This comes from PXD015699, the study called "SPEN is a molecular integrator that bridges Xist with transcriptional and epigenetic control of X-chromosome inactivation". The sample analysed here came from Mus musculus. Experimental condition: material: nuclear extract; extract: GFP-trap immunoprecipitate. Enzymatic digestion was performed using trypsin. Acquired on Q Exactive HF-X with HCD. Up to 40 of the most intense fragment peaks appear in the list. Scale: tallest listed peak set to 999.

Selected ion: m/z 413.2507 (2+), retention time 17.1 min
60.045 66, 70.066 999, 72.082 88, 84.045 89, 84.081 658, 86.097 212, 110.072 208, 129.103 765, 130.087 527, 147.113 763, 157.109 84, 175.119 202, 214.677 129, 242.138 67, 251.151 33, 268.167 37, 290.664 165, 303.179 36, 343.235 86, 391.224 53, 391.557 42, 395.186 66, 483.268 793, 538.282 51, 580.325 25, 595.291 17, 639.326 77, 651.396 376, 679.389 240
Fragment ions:
147.113: y1
343.235: y3
483.268: b5
242.138: b5(2+)
580.325: b6
290.664: b6(2+)
679.389: b7
129.103: y1-H2O
130.087: y1-NH3
651.396: a7
268.167: int(APV)
60.045: S immonium
70.066: P immonium
72.082: V immonium
84.081: K-NH3 immonium
Peptide candidates:
- RPSAAPVK, 0.80